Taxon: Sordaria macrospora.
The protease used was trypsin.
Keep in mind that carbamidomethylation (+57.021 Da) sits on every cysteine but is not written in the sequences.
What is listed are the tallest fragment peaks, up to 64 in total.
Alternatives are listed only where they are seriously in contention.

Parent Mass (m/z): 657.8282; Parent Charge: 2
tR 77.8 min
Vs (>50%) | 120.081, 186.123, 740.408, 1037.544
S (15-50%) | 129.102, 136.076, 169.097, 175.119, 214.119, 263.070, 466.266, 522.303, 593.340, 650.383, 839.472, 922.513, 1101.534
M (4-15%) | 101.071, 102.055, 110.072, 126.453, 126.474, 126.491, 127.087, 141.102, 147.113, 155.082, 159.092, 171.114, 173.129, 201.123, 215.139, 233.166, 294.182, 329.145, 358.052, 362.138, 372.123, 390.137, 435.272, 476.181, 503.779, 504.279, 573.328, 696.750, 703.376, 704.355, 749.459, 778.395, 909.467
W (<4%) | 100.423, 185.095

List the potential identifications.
{"NVDM[+15.9949]VFASFIR": "99%"}

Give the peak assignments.
740.408 (y6); 186.123 (a2); 1037.544 (y9-CH4SO); 120.081 (imm. F); 593.340 (y5); 1101.534 (y9); 839.472 (y7); 214.119 (b2); 922.513 (y8-CH4SO); 522.303 (y4); 175.119 (y1); 263.070 (internal-DM[+15.9949]); 476.181 (b4); 362.138 (internal-VDM[+15.9949]); 435.272 (y3); 329.145 (b3)

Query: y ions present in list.
y1, y3, y4, y5, y6, y7 and y9.

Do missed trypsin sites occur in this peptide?
Zero missed sites.

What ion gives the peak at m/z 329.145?
Identity of m/z 329.145: b3 - the first 3 residues (NVD), charge 1+.